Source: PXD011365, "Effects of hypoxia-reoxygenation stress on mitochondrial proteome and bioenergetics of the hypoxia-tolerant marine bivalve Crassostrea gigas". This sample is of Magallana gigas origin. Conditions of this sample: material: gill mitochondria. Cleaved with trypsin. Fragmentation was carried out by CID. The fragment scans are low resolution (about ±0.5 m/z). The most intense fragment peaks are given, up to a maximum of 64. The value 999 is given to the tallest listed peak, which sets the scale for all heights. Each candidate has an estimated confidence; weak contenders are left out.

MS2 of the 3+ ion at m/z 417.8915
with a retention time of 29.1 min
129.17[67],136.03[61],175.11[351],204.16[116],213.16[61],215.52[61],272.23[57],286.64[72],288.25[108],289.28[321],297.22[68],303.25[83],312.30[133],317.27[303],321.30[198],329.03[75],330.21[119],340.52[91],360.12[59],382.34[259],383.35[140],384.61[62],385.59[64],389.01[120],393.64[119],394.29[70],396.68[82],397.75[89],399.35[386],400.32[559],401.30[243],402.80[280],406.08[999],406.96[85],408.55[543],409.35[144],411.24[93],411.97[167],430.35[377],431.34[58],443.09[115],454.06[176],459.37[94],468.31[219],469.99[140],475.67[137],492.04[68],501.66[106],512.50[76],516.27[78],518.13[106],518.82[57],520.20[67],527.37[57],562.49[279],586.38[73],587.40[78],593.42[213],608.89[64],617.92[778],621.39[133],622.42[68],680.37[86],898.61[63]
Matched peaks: 204.16 -> y2 +GK, 317.27 -> y3 +I, 430.35 -> y4 +L, 593.42 -> y5 +Y, 297.22 -> y5 2+, 680.37 -> y6 +S, 562.49 -> y10 2+, 443.09 -> b4, 286.64 -> b5 2+ +E, 330.21 -> b6 2+ +S, 468.31 -> b8 2+ +YL, 321.30 -> b6-H2O 2+, 402.80 -> b7-H2O 2+, 459.37 -> b8-H2O 2+, 136.03 -> immonium Y, 431.34 -> y4 isotope
Putative IDs:
1. QKADESYLIGK	99%
Modifications: none
Theoretical neutral mass: 1250.6507 Da
Intensity explained: 25%
Backbone bonds with an ion: 7 of 10